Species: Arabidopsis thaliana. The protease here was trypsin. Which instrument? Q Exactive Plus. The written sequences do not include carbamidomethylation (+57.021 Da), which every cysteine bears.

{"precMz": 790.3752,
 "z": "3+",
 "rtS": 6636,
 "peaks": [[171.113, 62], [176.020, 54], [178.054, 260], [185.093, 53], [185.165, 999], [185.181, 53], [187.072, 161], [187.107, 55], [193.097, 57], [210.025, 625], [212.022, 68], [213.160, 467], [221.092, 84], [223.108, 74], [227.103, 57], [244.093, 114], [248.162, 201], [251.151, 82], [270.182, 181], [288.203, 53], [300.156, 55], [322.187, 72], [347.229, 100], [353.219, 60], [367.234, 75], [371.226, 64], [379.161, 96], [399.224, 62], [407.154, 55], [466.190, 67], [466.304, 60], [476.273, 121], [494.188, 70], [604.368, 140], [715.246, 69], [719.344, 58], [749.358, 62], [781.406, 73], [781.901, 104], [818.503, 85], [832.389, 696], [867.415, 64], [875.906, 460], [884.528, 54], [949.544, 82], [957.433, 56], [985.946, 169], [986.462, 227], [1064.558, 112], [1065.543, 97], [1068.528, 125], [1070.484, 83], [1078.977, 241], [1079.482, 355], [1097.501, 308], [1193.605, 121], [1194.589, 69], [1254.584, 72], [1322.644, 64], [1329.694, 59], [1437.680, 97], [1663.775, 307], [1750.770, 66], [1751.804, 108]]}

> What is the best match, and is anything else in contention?
VLGEGYSPEDEEDMTIKEVTK (0.99)

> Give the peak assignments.
m/z 185.17: a2
m/z 832.39: y14^2
m/z 213.16: b2
m/z 875.91: y15^2
m/z 1079.48: y19^2 13C
m/z 1663.78: y14
m/z 1078.98: y19^2
m/z 248.16: y2
m/z 270.18: b3
m/z 985.95: y17^2
m/z 187.07: int(GE)
m/z 604.37: y5
m/z 476.27: y4
m/z 1193.61: y10
m/z 244.09: int(GEG)
m/z 1064.56: y9
m/z 347.23: y3
m/z 1437.68: y12
m/z 818.50: y7
m/z 221.09: int(GY)
m/z 1070.48: y19-NH3^2
m/z 949.54: y8
m/z 715.25: int(PEDEED)
m/z 1322.64: y11
m/z 371.23: a4
m/z 171.11: int(LG)
m/z 399.22: b4
m/z 719.34: y12^2
m/z 227.10: int(PE)
m/z 193.10: int(GY-CO)
m/z 957.43: y16^2
m/z 300.16: int(LGE)
m/z 407.15: int(GEGY)
m/z 185.09: int(SP)